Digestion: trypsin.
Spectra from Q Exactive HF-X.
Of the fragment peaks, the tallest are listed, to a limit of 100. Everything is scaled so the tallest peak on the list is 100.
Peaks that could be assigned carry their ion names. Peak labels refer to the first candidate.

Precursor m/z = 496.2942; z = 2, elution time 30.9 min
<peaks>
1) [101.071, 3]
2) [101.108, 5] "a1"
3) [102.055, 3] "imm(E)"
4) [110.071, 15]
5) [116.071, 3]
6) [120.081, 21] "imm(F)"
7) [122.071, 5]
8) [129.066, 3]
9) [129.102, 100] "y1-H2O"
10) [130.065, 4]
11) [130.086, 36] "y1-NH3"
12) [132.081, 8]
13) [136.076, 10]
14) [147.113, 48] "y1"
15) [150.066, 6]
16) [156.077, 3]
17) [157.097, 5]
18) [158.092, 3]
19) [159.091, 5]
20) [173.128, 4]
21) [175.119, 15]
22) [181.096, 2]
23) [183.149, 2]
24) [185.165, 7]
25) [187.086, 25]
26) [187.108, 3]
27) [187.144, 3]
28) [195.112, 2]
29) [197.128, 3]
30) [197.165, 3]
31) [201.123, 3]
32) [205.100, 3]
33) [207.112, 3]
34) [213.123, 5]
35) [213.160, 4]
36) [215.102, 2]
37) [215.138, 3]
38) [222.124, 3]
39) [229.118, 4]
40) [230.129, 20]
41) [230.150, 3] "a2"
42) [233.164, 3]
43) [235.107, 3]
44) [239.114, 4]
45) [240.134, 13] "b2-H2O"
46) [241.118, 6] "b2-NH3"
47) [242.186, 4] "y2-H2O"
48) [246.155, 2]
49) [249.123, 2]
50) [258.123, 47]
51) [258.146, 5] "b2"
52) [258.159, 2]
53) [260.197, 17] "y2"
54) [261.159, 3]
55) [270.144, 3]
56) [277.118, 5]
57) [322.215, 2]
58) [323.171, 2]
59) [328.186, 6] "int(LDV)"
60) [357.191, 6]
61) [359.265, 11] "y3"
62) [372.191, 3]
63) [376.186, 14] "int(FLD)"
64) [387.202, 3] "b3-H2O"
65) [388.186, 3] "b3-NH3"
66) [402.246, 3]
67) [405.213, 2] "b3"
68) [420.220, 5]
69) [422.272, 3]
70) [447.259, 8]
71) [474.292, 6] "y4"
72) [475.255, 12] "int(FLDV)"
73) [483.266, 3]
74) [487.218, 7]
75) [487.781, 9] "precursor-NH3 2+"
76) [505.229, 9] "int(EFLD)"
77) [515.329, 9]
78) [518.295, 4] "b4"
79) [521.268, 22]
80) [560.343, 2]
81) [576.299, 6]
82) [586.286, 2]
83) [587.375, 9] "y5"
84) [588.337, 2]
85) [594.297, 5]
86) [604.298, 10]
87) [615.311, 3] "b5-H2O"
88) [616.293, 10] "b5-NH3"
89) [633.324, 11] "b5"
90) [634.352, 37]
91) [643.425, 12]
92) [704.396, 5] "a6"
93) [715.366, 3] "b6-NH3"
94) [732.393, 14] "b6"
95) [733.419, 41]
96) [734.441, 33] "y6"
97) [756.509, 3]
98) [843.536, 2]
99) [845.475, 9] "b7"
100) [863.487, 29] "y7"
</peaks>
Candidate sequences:
#1 KEFLDVIK	confident
Cleavages seen: 7 of 7
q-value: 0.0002
Precursor neutral mass: 990.574 Da
Order not fixed by the main ion series: none